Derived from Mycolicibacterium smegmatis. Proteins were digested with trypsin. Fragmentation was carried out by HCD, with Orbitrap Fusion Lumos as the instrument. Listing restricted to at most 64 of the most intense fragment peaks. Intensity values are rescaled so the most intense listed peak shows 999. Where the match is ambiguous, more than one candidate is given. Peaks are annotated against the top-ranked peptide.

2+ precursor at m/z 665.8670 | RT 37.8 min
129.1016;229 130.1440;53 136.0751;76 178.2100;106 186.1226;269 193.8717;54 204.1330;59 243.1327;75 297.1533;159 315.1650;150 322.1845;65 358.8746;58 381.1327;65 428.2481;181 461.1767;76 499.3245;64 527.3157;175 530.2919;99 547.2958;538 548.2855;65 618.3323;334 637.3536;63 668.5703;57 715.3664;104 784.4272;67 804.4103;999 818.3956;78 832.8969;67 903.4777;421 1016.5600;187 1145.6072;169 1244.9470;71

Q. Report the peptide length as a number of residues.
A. Its length is 12 residues.

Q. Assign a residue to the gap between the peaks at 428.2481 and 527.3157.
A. A gap of 99.0676 fits valine (V), residue mass 99.0684.

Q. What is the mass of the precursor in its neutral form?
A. 1329.719 Da, from (m/z − 1.00728) × 2.

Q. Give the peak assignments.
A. y(2) +FR (322.18) | y(5) +PGA (547.30) | y(6) +A (618.33) | y(7) +W (804.41) | y(8) +V (903.48) | y(9) +L (1016.56) | y(10) +E (1145.61) | y(11) 2+ +K (637.35) | b(2) +GK (186.12) | b(3) +E (315.17) | b(4) +L (428.25) | b(5) +V (527.32) | b(7) +WA (784.43) | b(3)-H2O (297.15) | a(5) (499.32) | EL internal (243.13)

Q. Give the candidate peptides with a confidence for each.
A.
  GKELVWAPGAFR 99%

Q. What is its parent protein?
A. Decaprenylphosphoryl-2-keto-beta-D-erythro-pentose reductase (dprE2, A0R610), residues 224 to 235.